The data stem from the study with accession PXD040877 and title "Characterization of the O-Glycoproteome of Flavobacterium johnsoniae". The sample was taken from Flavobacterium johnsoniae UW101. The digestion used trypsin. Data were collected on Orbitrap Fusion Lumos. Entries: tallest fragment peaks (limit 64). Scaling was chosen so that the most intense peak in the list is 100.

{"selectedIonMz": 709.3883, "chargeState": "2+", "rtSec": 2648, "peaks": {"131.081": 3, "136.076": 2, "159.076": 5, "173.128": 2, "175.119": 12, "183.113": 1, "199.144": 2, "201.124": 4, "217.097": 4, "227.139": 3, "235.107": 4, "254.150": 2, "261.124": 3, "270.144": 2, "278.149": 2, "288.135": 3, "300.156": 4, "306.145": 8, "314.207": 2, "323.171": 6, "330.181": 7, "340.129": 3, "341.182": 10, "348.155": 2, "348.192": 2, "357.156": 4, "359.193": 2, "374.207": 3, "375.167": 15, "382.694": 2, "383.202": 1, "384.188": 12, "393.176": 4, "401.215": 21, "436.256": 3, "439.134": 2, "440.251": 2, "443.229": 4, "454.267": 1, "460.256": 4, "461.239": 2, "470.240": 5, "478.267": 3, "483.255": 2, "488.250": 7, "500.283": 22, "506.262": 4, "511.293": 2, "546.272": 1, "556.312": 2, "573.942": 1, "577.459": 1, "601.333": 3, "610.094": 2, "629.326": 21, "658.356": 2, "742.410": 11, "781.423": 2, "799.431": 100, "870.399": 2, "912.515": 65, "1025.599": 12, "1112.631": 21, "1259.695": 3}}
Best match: SAFSLLGIEVPER
Match probability: 99%
Modified residues: none; Protein match: Arginine--tRNA ligase (argS, A5FND6); Protein positions: 579-591; Neutral mass: 1416.762 Da; Stretches of unproven order: S1-A2, P11-E12
Peak annotations: 131.081 -> a2; 159.076 -> b2; 173.128 -> SL-CO internal; 175.119 -> y1; 183.113 -> SL-H2O internal; 201.124 -> SL internal; 217.097 -> FS-H2O internal; 235.107 -> FS internal; 278.149 -> a3; 288.135 -> b3-H2O; 300.156 -> GIE internal; 306.145 -> b3; 314.207 -> SLL internal; 330.181 -> FSL-H2O internal; 348.192 -> FSL internal; 375.167 -> b4-H2O; 383.202 -> y3-H2O; 384.188 -> y3-NH3; 393.176 -> b4; 401.215 -> y3; 478.267 -> a5; 483.255 -> y4-NH3; 488.250 -> b5-H2O; 500.283 -> y4; 506.262 -> b5; 601.333 -> b6-H2O; 629.326 -> y5; 658.356 -> b7-H2O; 742.410 -> y6; 781.423 -> y7-H2O; 799.431 -> y7; 912.515 -> y8; 1025.599 -> y9; 1112.631 -> y10; 1259.695 -> y11